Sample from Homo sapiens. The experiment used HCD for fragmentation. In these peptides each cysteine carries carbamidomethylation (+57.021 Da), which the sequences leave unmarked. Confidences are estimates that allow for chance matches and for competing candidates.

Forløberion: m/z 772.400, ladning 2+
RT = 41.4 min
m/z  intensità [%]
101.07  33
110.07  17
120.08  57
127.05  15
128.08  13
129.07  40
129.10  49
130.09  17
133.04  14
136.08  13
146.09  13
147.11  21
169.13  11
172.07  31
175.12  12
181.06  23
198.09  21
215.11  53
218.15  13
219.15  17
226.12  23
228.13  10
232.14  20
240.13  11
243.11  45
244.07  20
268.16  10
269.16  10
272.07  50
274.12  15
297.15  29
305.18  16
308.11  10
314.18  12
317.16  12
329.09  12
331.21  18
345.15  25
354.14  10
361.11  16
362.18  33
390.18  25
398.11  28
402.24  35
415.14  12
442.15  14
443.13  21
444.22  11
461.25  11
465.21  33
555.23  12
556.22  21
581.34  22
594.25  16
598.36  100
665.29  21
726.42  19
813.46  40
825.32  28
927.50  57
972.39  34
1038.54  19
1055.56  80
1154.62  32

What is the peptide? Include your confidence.
GGGAFVQNSQPVAVRG [99%]

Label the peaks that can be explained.
232.14 y(2), 331.21 y(3), 402.24 y(4), 598.36 y(6), 726.42 y(7), 813.46 y(8), 927.50 y(9), 1055.56 y(10), 1154.62 y(11), 172.07 b(3), 243.11 b(4), 390.18 b(5), 215.11 y(2)-NH3, 314.18 y(3)-NH3, 581.34 y(6)-NH3, 1038.54 y(10)-NH3, 362.18 a(5), 129.07 int(GA), 226.12 int(QP), 228.13 int(VQ), 268.16 int(PVA), 101.07 immonium Q, 120.08 immonium F

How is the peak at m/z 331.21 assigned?
m/z 331.21 = y(3); the last 3 residues (VRG), charge 1+.

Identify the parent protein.
Kinesin-1 heavy chain (KIF5B, P33176), residues 942 to 957.